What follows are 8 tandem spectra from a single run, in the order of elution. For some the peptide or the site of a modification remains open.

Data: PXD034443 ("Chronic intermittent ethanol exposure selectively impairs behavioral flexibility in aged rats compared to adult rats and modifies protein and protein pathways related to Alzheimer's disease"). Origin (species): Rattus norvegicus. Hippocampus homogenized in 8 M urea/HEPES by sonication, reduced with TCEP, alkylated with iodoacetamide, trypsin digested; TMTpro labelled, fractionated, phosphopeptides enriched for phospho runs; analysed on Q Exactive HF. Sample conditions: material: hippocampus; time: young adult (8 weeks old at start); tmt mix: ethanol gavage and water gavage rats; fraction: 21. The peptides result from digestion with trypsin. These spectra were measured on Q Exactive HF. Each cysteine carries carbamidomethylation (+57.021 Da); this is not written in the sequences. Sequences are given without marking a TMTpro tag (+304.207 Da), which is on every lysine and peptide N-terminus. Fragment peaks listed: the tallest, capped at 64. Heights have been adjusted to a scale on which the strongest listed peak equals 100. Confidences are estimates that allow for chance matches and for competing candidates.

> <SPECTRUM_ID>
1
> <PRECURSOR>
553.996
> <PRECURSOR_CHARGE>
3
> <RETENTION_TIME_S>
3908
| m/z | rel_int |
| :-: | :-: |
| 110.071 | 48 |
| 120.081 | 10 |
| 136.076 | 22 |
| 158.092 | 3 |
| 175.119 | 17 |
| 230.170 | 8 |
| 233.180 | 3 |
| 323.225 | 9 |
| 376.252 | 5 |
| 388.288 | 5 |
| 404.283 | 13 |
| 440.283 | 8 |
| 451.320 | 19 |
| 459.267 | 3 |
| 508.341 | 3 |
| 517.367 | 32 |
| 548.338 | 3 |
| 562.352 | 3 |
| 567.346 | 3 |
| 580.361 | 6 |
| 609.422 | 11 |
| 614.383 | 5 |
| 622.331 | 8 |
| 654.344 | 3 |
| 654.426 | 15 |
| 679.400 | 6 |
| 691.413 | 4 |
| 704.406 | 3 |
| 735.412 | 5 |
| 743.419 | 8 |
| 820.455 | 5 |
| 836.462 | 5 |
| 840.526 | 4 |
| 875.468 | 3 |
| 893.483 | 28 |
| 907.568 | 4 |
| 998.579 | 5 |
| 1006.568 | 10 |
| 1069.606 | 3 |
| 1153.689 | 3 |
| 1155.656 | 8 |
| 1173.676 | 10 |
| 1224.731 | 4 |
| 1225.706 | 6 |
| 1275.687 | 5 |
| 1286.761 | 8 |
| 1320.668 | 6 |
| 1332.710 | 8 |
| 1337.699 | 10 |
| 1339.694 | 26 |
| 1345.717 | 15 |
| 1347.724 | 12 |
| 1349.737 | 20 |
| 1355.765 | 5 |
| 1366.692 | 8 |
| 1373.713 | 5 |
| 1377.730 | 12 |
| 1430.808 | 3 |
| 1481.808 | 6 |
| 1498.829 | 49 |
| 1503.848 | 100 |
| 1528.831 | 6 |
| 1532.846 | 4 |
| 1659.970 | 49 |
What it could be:
1. MAALAYNLGK [75%]
Peak assignments: y1 451.320; y2 508.341; y8 1153.689; y9 1224.731; b4 691.413; p 1659.970; immonium Y 136.076

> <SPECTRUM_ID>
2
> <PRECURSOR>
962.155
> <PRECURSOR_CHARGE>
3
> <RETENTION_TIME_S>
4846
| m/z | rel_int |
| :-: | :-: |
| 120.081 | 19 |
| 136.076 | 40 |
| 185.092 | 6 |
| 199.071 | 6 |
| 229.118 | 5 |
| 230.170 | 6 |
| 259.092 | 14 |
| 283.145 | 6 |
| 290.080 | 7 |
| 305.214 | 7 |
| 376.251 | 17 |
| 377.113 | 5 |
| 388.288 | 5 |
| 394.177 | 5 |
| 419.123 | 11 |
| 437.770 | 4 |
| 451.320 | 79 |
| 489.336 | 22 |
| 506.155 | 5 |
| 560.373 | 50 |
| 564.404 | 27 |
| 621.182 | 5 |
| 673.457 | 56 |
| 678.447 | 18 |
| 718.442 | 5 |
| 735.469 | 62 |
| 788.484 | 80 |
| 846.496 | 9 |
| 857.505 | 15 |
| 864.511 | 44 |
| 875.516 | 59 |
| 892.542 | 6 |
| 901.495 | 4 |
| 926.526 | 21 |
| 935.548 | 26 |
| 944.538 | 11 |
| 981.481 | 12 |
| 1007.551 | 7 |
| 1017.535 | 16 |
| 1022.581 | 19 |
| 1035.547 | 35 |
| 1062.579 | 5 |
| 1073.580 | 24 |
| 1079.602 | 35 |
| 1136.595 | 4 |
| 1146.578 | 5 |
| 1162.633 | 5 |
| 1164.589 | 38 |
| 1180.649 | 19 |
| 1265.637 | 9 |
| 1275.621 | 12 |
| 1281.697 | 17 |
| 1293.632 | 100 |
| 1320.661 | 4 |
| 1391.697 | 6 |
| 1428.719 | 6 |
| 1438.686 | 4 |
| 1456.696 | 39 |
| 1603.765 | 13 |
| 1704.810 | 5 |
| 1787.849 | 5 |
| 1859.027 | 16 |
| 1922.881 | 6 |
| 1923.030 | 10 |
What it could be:
1. ALALDSCEEYFTTGSAEGNIK [99%]
Molecular formula: C113[13C]14H200N26[15N]4O43S
Share of listed intensity explained: 86%
Protein: Dmx-like 2 (Dmxl2, F1M3W5)
Taxon: Rattus norvegicus
Peak assignments: y1 451.320; y2 564.404; y3 678.447; y4 735.469; y5 864.511; y6 935.548; y7 1022.581; y8 1079.602; y9 1180.649; y10 1281.697; b1 376.251; b2 489.336; b3 560.373; b4 673.457; b5 788.484; b6 875.516; b7 1035.547; b8 1164.589; b9 1293.632; b10 1456.696; b11 1603.765; b12 1704.810; y4-NH3 718.442; y5-H2O 846.496; y8-NH3 1062.579; y9-H2O 1162.633; b6-H2O 857.505; b7-H2O 1017.535; b8-H2O 1146.578; b9-H2O 1275.621; b10-H2O 1438.686; b13-H2O 1787.849; a7 1007.551; a8 1136.595; a9 1265.637; internal LD 229.118; internal EE 259.092; internal CE 290.080; internal SCE 377.113; internal CEE 419.123; internal SCEE 506.155; immonium F 120.081; immonium Y 136.076; intact tag 305.214

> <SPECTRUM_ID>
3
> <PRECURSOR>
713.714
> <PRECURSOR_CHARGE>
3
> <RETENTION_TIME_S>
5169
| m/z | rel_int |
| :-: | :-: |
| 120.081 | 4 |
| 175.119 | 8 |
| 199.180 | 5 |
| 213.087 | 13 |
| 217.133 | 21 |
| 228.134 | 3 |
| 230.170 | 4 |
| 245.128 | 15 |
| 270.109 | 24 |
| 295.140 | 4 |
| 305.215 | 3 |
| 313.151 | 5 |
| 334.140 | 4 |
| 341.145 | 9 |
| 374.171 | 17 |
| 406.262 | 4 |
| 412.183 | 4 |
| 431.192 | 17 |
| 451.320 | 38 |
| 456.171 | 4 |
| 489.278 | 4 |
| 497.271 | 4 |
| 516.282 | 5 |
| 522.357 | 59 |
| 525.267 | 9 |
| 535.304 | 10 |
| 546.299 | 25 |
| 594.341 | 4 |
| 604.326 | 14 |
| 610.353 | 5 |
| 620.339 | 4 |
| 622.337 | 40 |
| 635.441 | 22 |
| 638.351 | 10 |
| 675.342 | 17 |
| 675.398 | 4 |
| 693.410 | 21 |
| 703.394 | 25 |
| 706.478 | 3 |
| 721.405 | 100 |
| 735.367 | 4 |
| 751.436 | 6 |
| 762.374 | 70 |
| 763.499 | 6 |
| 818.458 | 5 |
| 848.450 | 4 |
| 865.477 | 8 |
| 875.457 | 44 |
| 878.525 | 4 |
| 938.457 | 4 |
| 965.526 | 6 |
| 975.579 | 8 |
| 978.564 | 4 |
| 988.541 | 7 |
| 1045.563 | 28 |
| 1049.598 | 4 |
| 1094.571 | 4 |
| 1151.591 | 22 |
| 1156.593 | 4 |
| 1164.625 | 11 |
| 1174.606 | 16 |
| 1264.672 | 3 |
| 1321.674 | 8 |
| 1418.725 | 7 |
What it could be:
1. TESVPFEGLLSEGSNIR [99%]
Molecular formula: C87[13C]7H152N22[15N]2O32
Share of listed intensity explained: 66%
Protein: Seizure 6-like protein (Sez6l, D4AD89)
Taxon: Rattus norvegicus
Peak assignments: y1 175.119; y4 489.278; y5 546.299; y6 675.342; y7 762.374; y8 875.457; y9 988.541; y10 1045.563; y11 1174.606; y12 1321.674; y13 1418.725; b1 406.262; b2 535.304; b3 622.337; b4 721.405; b5 818.458; b6 965.526; b7 1094.571; b8 1151.591; b9 1264.672; y11-H2O 1156.593; b3-H2O 604.326; b4-H2O 703.394; a3 594.341; a4 693.410; internal PF-CO 217.133; internal NI 228.134; internal PF 245.128; internal FEG 334.140; internal PFE 374.171; internal PFEG 431.192; immonium F 120.081; intact tag 305.215

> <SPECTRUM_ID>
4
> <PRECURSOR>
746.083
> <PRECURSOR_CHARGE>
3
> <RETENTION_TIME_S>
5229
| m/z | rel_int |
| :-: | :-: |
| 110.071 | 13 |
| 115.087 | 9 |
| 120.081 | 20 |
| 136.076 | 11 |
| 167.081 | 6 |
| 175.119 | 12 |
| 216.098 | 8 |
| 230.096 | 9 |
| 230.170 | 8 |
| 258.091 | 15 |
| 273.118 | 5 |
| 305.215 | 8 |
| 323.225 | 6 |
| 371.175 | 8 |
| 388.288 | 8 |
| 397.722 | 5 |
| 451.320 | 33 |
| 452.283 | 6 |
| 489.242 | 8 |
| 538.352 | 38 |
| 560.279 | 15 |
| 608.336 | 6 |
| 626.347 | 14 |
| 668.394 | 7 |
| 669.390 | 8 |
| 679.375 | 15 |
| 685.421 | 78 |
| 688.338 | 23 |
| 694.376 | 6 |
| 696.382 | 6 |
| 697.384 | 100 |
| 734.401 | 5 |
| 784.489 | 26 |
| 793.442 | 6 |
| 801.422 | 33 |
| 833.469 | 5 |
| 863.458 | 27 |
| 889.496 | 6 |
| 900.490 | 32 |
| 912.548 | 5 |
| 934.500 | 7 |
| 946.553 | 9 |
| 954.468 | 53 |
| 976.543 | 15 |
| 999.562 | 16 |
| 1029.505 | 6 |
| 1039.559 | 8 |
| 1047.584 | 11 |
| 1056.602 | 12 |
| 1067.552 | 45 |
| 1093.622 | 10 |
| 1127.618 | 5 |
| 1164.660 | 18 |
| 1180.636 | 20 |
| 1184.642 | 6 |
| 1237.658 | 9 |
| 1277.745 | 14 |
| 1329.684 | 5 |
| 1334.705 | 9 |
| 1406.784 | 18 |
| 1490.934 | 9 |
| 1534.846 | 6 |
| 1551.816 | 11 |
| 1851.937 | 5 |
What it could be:
1. FSSAPCLLGSQVFSK [99%]
Molecular formula: C89[13C]14H164N20[15N]4O28S
Share of listed intensity explained: 58%
Protein: E3 ubiquitin-protein ligase TRIM35 (Trim35, Q5RKG6)
Taxon: Rattus norvegicus
Peak assignments: y1 451.320; y2 538.352; y3 685.421; y4 784.489; y5 912.548; y7 1056.602; b1 452.283; b3 626.347; b4 697.384; b6 954.468; b7 1067.552; b8 1180.636; b9 1237.658; b12 1551.816; y3-NH3 668.394; b3-H2O 608.336; b4-H2O 679.375; a4 669.390; a7 1039.559; internal SQ 216.098; internal PC-CO 230.096; internal PC 258.091; internal GSQ 273.118; internal PCL 371.175; immonium F 120.081; intact tag 305.215

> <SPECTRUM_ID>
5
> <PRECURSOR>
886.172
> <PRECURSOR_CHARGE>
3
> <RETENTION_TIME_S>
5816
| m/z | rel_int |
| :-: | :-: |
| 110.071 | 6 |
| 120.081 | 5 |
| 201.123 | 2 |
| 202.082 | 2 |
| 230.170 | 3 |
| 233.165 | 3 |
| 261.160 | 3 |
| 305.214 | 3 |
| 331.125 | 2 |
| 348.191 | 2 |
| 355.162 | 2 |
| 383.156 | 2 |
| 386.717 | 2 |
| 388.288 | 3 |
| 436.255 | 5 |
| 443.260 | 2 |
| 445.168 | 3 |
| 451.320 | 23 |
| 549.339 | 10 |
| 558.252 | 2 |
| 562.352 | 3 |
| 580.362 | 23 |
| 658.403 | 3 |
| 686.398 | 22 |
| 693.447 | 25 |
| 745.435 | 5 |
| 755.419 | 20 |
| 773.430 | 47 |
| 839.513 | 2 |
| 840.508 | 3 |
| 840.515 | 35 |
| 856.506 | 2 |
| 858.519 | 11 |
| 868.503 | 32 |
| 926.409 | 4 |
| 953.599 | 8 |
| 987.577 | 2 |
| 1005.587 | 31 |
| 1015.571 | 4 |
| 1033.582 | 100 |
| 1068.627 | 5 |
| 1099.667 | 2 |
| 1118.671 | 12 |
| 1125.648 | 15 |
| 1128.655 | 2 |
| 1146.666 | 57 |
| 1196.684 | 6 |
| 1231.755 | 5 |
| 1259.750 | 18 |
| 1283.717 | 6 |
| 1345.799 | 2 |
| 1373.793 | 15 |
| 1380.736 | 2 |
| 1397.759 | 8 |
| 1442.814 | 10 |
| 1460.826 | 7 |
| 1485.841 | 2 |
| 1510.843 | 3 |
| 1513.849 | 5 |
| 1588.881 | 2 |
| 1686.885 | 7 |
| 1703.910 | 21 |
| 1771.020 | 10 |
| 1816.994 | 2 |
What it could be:
1. MIHSLFLINSAGDIFLEK [99%]
Molecular formula: C111[13C]14H200N24[15N]4O32S
Share of listed intensity explained: 92%
Protein: AP-3 complex subunit mu-2 (Ap3m2, P53678)
Taxon: Rattus norvegicus
Peak assignments: y1 451.320; y2 580.362; y3 693.447; y4 840.515; y5 953.599; y6 1068.627; y7 1125.648; y8 1196.684; y9 1283.717; y10 1397.759; y11 1510.843; b1 436.255; b2 549.339; b3 686.398; b4 773.430; b6 1033.582; b7 1146.666; b8 1259.750; b9 1373.793; b10 1460.826; b12 1588.881; b13 1703.910; b14 1816.994; y2-H2O 562.352; y10-NH3 1380.736; b4-H2O 755.419; b5-H2O 868.503; b6-H2O 1015.571; b7-H2O 1128.655; b10-H2O 1442.814; b11-H2O 1513.849; b13-NH3 1686.885; a3 658.403; a4 745.435; a6 1005.587; a7 1118.671; a8 1231.755; a9 1345.799; internal SL 201.123; internal NS 202.082; internal LF-CO 233.165; internal LF 261.160; internal SAGD 331.125; internal SLF 348.191; immonium H 110.071; immonium F 120.081; intact tag 305.214

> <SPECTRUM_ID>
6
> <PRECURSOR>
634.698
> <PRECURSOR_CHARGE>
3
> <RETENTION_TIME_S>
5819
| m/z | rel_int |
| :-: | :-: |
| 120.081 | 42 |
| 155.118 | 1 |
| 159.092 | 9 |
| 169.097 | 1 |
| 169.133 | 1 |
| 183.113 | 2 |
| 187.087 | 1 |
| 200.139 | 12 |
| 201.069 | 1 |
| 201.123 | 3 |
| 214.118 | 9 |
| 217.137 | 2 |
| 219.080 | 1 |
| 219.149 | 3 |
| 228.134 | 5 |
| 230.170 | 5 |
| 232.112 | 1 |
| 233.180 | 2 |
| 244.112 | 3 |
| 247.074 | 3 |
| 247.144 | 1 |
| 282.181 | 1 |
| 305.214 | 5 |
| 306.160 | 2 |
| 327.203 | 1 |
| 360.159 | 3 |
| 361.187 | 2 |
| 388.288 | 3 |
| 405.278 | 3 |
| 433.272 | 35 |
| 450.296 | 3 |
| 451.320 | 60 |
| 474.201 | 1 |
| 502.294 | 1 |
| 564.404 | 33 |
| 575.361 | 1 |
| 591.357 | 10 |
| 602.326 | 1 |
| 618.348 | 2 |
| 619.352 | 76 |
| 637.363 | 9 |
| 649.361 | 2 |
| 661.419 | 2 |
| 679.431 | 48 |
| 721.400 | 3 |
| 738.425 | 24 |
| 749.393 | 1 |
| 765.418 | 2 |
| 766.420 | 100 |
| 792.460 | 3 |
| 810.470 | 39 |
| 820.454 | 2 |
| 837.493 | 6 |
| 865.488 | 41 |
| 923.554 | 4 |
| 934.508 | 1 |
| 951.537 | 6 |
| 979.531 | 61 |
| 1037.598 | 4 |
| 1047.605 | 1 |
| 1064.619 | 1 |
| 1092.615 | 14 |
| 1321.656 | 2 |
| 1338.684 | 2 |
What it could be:
1. QWFVNIMDIK [99%]
Molecular formula: C77[13C]14H142N16[15N]4O21S
Share of listed intensity explained: 92%
Protein: Isoleucine--tRNA ligase, mitochondrial (Iars2, A0A0G2K261)
Taxon: Rattus norvegicus
Peak assignments: y1 451.320; y2 564.404; y3 679.431; y4 810.470; y5 923.554; y6 1037.598; b1 433.272; b2 619.352; b3 766.420; b4 865.488; b5 979.531; b6 1092.615; b8 1338.684; y3-H2O 661.419; y4-H2O 792.460; b2-NH3 602.326; b3-NH3 749.393; b8-NH3 1321.656; a1 405.278; a2 591.357; a3 738.425; a4 837.493; a6 1064.619; p^2 951.537; internal NI-CO 200.139; internal VN 214.118; internal MD-CO 219.080; internal FV-CO 219.149; internal NI 228.134; internal MD 247.074; internal FV 247.144; internal VNI 327.203; internal IMD 360.159; internal FVN 361.187; internal NIMD 474.201; immonium F 120.081; immonium W 159.092; intact tag 305.214

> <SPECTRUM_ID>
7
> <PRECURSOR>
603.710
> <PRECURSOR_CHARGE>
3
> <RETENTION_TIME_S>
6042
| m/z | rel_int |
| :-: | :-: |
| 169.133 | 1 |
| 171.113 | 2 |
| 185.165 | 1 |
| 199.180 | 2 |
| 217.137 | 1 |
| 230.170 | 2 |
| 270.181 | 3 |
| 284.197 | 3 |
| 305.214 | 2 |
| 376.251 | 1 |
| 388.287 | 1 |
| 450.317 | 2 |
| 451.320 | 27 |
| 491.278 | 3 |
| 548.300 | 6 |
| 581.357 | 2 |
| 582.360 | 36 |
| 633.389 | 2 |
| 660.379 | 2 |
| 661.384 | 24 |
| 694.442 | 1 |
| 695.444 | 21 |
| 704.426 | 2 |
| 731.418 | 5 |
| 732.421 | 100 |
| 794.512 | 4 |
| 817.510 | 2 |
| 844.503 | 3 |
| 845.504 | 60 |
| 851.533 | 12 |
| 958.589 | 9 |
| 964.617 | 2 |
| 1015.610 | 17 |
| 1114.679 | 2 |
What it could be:
1. ADGLAIIGVLMK [99%]
Molecular formula: C70[13C]14H147N15[15N]4O21S
Share of listed intensity explained: 94%
Protein: Carbonic anhydrase 1 (Ca1, B0BNN3)
Taxon: Rattus norvegicus
Peak assignments: y1 451.320; y2 582.360; y3 695.444; y4 794.512; y5 851.533; y6 964.617; b1 376.251; b2 491.278; b3 548.300; b4 661.384; b5 732.421; b6 845.504; b7 958.589; b8 1015.610; b9 1114.679; a4 633.389; a5 704.426; a6 817.510; internal GL 171.113; internal IGV 270.181; internal IIG 284.197; intact tag 305.214

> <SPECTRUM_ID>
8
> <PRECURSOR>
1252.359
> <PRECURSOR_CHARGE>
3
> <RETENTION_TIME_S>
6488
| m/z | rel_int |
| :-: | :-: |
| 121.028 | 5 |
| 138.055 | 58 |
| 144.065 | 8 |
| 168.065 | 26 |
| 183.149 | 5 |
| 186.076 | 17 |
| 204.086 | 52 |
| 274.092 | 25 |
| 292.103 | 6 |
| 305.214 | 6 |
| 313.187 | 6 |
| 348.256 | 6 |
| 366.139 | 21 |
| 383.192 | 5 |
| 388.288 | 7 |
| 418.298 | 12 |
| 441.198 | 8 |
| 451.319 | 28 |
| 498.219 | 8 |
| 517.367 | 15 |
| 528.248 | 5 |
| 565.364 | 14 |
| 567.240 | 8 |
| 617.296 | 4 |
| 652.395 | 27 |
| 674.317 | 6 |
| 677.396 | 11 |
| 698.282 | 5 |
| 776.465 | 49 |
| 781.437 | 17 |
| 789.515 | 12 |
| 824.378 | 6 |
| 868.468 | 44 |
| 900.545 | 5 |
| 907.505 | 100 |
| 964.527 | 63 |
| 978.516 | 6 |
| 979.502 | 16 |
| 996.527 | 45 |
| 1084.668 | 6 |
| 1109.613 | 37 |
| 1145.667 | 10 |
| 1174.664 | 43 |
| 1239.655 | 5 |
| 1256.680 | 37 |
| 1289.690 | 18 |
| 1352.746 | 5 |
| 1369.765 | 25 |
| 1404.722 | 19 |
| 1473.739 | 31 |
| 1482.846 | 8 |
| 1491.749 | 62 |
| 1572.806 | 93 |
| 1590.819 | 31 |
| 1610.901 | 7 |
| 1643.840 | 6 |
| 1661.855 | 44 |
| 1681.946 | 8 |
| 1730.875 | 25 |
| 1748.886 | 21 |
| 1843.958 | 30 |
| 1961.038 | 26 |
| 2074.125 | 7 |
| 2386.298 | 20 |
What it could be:
1. IVCVMGPIDDSVASLVIAQLLFLQSESNK [99%]
Molecular formula: C155[13C]14H282N36[15N]4O50S2
Share of listed intensity explained: 78%
Protein: ATP-dependent Clp protease proteolytic subunit (Clpp, A6KQT9)
Taxon: Rattus norvegicus
Peak assignments: y1 451.319; y2 565.364; y3 652.395; y4 781.437; y5 868.468; y6 996.527; y7 1109.613; y8 1256.680; y9 1369.765; y10 1482.846; y11 1610.901; y12 1681.946; b1 418.298; b2 517.367; b3 677.396; b4 776.465; b5 907.505; b6 964.527; b8 1174.664; b9 1289.690; b10 1404.722; b11 1491.749; b12 1590.819; b13 1661.855; b14 1748.886; b16 1961.038; b17 2074.125; b20 2386.298; y6-H2O 978.516; y6-NH3 979.502; y8-NH3 1239.655; y9-NH3 1352.746; b11-H2O 1473.739; b12-H2O 1572.806; b13-H2O 1643.840; b14-H2O 1730.875; b15-H2O 1843.958; internal IAQ 313.187; internal GPID 383.192; internal PIDD 441.198; intact tag 305.214